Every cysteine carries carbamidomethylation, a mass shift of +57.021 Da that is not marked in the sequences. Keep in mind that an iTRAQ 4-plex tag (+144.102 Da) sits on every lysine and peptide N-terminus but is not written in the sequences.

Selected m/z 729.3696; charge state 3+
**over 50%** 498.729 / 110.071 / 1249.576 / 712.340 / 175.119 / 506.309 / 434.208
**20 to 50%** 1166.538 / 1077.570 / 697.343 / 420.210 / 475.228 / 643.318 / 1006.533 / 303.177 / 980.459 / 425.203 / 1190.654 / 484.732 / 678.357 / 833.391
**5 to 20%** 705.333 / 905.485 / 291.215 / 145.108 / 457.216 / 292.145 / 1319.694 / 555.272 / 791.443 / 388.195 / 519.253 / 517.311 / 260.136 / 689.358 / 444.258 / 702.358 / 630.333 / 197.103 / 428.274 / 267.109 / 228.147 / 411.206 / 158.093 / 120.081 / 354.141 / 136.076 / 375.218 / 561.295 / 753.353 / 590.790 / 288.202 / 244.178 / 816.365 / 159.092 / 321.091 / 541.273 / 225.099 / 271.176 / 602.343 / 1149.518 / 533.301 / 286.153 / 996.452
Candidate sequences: {"DQSPASHEIATNLGDFALR": 0.70, "DQSPASHEIATNLGDFAIR": 0.30}
Precursor neutral mass: 2185.087 Da
Fragment matches, assuming the first:
- y1, 175.119
- y2, 288.202
- y4, 506.309
- y6, 678.357
- y7, 791.443
- y8, 905.485
- y9, 1006.533
- y10, 1077.570
- y11, 1190.654
- y12, 1319.694
- b1, 260.136
- b2, 388.195
- b3, 475.228
- b5, 643.318
- b7 2+, 434.208
- b8, 996.452
- b8 2+, 498.729
- b9 2+, 555.272
- b10 2+, 590.790
- y1-NH3, 158.093
- y2-NH3, 271.176
- b3-H2O, 457.216
- b6-H2O, 712.340
- b7-H2O 2+, 425.203
- internal SH-CO, 197.103
- internal SH, 225.099
- internal HE, 267.109
- internal SHE, 354.141
- imm(H), 110.071
- imm(F), 120.081
- tag ion, 145.108

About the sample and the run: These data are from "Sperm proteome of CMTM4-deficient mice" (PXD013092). Species: Mus musculus. Conditions of this sample: material: sperm; itraq mix: Cmtm4 knockout and wild type. Digestion protease: trypsin. Instrument of acquisition: Q Exactive.